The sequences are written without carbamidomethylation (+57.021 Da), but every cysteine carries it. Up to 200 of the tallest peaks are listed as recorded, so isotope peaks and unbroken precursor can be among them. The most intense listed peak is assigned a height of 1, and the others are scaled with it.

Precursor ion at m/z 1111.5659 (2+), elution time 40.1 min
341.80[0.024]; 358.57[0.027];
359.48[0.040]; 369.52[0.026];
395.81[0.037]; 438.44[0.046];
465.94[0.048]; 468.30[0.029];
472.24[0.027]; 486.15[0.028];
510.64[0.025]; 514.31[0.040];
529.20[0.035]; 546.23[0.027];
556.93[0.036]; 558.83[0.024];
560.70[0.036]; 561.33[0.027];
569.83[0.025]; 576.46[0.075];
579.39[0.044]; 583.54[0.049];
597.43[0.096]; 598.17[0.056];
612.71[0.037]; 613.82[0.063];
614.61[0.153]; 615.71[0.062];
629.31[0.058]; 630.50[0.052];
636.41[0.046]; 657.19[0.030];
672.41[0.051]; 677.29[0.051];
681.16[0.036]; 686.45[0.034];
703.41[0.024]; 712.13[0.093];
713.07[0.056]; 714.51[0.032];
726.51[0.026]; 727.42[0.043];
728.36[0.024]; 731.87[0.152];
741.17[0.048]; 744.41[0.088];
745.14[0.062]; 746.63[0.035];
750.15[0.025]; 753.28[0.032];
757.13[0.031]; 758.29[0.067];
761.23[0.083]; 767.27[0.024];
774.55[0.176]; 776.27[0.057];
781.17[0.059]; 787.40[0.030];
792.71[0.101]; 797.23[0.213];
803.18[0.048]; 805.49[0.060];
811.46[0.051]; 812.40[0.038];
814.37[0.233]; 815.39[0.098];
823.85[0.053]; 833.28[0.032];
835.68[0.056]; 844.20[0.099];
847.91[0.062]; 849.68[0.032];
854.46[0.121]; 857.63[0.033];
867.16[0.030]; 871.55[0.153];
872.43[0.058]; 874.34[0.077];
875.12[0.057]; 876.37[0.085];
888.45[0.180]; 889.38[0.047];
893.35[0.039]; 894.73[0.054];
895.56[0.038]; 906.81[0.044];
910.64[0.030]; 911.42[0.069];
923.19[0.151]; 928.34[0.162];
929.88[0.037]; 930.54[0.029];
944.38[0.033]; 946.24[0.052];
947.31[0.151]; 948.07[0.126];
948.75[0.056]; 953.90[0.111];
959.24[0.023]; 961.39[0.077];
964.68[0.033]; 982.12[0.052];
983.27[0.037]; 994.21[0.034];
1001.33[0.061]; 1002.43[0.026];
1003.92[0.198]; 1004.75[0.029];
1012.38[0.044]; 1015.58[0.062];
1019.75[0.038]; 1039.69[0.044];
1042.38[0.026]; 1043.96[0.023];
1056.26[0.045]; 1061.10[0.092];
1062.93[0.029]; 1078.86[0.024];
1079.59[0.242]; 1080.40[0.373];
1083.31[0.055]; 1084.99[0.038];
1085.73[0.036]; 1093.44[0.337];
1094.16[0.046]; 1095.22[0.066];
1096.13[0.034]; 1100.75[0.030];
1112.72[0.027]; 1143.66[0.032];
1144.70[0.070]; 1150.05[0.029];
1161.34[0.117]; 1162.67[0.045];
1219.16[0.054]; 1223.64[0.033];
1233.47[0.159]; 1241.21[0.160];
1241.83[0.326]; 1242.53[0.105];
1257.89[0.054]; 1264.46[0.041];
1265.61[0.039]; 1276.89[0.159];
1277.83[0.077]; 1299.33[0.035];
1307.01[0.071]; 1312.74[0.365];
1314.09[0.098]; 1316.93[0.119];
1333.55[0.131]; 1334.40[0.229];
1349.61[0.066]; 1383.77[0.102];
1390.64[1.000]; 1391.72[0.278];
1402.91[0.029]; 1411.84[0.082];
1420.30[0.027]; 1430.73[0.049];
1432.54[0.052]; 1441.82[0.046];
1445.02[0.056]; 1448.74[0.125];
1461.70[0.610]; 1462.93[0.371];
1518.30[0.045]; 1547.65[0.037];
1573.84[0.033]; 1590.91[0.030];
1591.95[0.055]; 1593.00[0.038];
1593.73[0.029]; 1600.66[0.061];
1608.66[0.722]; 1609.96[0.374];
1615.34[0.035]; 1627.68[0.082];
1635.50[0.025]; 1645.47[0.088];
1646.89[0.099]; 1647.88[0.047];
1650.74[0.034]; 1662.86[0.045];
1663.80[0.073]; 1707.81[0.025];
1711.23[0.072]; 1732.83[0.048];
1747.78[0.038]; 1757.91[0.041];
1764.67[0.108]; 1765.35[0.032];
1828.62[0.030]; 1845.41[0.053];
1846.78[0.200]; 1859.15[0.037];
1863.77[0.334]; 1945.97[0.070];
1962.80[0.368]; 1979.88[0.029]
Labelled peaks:
472.24 y4+
774.55 y8+
888.45 y9+
1161.34 y11+
1333.55 y13+
1390.64 y14+
1461.70 y15+
1608.66 y16+
1707.81 y17+
854.46 y17++
1764.67 y18+
947.31 y19++
1003.92 y20++
1061.10 y21++
761.23 b7+
1334.40 b13+
1448.74 b14+
1663.80 b17+
1863.77 b19+
1962.80 b20+
597.43 b6-NH3+
744.41 b7-NH3+
814.37 b8-H2O+
928.34 b10-H2O+
1846.78 b19-NH3+
871.55 b9-H2O+ or y9-NH3+
1391.72 y14+ isotope
Putative IDs:
1. TNLEGVFAGGDCINSGASIVIK (99%)
Modified residues: only the fixed ones | Formula: C95H156N26O33S | Calculated mass: 2221.1049 Da | Precursor mass error: +5.6 ppm | Intensity explained: 35% | Backbone bonds with an ion: 16 of 21 | Measured neutral mass: 2221.117 Da | Order taken from the database: G10-D11, C12-I13, S15-A17, I21-K22

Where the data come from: Species listed for the study: Acetobacterium wieringae and Anaerotignum neopropionicum DSM 3847. Cell pellets lysed in SDS buffer with sonication; 60 µg protein run shortly on SDS-PAGE, lane cut into four slices, reduced, alkylated, in-gel trypsin digested, C18 cleanup; nanoLC C18 reversed phase, LTQ-Orbitrap XL positive mode, data-dependent CID MS/MS, label-free quantitation. Conditions of this sample: strain: Acetobacterium wieringae strain JM + Anaerotignum neopropionicum DSM 3847; material: cell pellet; treatment: carbon monoxide with 20 mM acetate; medium: basal medium with 1 mM formate, 0.1 g/L yeast extract, 20 mM acetate, CO/N2/CO2 (50:30:20) headspace; time: day 15; extract: SDS lysate, in-gel trypsin digest; fraction: gel slice 1. Proteins were proteolysed with trypsin. MS2 fragmentation method: CID. Fragment tolerance: 0.5 m/z.